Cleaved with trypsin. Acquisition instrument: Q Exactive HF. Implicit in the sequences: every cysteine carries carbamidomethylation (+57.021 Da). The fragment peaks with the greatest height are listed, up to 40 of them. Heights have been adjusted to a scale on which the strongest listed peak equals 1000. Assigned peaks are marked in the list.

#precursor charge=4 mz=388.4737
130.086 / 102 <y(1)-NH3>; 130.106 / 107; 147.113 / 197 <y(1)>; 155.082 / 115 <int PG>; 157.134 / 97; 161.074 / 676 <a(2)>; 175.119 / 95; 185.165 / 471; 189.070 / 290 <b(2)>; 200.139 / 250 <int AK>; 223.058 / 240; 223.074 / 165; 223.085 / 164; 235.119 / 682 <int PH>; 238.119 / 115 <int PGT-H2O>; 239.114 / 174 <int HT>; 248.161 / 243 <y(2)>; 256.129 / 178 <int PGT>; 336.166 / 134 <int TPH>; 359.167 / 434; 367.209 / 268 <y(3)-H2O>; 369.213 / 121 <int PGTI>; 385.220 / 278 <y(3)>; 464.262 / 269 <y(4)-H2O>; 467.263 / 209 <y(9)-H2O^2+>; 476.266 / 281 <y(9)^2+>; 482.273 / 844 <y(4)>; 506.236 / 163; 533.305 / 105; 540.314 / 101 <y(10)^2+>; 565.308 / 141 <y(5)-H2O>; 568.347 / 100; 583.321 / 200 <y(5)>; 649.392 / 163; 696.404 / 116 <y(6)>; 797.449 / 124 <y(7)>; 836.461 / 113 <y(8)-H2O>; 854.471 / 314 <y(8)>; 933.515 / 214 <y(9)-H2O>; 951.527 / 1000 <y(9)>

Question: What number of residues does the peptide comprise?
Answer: Its length is 15 residues.

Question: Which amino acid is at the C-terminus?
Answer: Lysine (K).

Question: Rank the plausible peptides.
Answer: GMVLAKPGTITPHTK
Posterior probability: 0.99

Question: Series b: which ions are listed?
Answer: b2.

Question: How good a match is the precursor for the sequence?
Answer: Computed m/z 388.4735, giving +0.4 ppm error.

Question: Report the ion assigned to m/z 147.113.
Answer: What appears at m/z 147.113 is y(1), namely the last residue (K), charge 1+.